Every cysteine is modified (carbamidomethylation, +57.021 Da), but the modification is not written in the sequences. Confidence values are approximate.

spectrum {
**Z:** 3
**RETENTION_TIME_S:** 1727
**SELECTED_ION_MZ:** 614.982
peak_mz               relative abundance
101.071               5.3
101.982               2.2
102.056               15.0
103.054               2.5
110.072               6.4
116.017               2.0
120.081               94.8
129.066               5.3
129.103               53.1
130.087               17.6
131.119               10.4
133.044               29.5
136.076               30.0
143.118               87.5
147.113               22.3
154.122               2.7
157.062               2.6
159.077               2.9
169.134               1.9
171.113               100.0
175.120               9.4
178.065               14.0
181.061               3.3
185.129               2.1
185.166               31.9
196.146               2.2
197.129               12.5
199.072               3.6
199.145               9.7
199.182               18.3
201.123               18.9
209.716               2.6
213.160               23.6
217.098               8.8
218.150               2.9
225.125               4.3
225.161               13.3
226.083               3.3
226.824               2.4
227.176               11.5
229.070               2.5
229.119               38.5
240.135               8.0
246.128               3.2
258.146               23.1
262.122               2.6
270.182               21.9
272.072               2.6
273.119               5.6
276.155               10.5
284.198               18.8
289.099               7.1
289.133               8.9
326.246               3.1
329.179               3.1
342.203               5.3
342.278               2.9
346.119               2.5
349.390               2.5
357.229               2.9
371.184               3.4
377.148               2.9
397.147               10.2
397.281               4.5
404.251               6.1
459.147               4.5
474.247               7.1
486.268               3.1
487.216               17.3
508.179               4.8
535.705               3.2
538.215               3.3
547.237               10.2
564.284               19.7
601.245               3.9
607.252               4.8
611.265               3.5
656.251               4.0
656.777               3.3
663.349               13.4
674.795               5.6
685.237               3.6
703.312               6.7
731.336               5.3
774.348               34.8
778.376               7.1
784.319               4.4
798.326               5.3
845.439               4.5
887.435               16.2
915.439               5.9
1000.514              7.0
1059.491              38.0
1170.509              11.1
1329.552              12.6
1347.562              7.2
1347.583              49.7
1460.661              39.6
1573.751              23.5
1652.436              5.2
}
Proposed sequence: VAVLLCQGSHDVCKEK - almost certain
Monoisotopic mass: 1841.9128 Da | Explained intensity: 49% | Backbone bonds with an ion: 12 of 15 | From protein: Ion-translocating oxidoreductase complex subunit B (rnfB, A0AA87NND4) | Position in protein: 99-114 | Stretches of unproven order: V1-A2, C6-Q7, G8-S9
Fragment ions: 101.071 = imm Q, 102.056 = imm E, 110.072 = imm H, 129.103 = y(1)-H2O, 130.087 = y(1)-NH3, 133.044 = imm C(cam), 143.118 = a(2), 147.113 = y(1), 171.113 = b(2), 258.146 = y(2)-H2O, 270.182 = b(3), 273.119 = int. QGS, 276.155 = y(2), 284.198 = int. AVL, 326.246 = int. VLL, 346.119 = int. CQG, 397.147 = int. GSHD, 397.281 = int. AVLL, 404.251 = y(3), 564.284 = y(4), 663.349 = y(5), 778.376 = y(6), 915.439 = y(7), 1059.491 = y(9), 1347.583 = y(11), 1460.661 = y(12), 1573.751 = y(13)

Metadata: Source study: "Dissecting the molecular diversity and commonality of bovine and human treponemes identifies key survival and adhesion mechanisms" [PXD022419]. The sample was digested using trypsin. Spectra from Q Exactive.